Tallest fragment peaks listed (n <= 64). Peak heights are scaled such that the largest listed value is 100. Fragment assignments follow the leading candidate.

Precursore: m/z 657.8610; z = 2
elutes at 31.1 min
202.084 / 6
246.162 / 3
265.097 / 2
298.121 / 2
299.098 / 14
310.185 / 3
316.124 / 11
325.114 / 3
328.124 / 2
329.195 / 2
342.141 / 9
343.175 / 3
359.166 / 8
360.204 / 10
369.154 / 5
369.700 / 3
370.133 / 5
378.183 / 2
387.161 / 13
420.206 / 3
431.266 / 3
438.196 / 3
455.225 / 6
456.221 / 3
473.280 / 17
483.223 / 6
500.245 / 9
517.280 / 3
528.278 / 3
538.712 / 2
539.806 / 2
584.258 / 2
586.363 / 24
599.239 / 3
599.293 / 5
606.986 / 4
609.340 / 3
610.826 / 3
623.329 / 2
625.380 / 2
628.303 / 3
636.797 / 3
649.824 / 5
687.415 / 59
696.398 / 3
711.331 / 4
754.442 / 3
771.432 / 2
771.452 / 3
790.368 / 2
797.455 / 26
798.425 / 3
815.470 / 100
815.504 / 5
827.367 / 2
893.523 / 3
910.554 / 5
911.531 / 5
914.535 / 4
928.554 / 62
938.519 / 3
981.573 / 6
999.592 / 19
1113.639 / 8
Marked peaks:
473.280,y4
586.363,y5
687.415,y6
815.470,y7
928.554,y8
999.592,y9
1113.639,y10
202.084,b2
316.124,b3
387.161,b4
500.245,b5
628.303,b6
343.175,y3-17
797.455,y7-18
911.531,y8-17
981.573,y9-18
299.098,b3-17
369.154,b4-18
370.133,b4-17
483.223,b5-17
359.166,a4
Possible sequences:
1. SNNALQTIINAR (0.99)
Modifications: none
Calculated mass: 1313.7052 Da
Mass error: +1.7 ppm
Neutral mass: 1313.707 Da
Stretches of unproven order: S1-N2, I9-R12

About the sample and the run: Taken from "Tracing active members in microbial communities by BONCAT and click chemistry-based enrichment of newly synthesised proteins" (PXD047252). Species listed for the study: Saccharomyces cerevisiae and Escherichia coli str. K-12 substr. W3110. The sample: extract: newly synthesised protein eluate (amino acid-blocked streptavidin beads). Peptides were produced with trypsin as the protease. Instrument used: Bruker Daltonics timsTOF series.